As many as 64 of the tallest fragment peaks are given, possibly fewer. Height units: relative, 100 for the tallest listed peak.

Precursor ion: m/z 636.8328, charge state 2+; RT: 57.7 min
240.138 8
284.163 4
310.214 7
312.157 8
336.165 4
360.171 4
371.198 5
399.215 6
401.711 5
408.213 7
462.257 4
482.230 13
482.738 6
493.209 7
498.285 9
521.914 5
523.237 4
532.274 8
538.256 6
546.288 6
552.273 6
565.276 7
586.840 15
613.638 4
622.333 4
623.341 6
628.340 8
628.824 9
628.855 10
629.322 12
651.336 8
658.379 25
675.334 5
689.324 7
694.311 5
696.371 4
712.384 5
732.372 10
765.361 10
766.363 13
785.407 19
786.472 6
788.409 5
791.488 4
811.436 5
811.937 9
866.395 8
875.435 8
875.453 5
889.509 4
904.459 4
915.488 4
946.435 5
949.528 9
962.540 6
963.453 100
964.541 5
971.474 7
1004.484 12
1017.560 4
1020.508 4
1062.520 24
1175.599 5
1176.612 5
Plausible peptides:
1. PIVPTAEFQDR | secure
Molecular formula: C57H89N15O18
Calculated mass: 1271.6510 Da
Intensity explained: 33%
Bonds covered: 7 of 10
Protein's organism: Homo sapiens
Observed mass: 1271.651 Da
Ion assignments: y8 = 963.45, y9 = 1062.52, y8^2+ = 482.23, y6 = 765.36, y7 = 866.40, y4 = 565.28, b3 = 310.21, y8-17 = 946.44, y5 = 694.31, y10 = 1175.60, y10 iso1 = 1176.61

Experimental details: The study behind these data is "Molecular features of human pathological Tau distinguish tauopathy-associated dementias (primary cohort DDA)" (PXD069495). The biological material was derived from Homo sapiens. The sample: material: cerebral cortex; clinical group: Alzheimer disease; extract: sarkosyl-insoluble fraction. The protein sample was treated with trypsin for digestion. MS instrument: timsTOF Pro.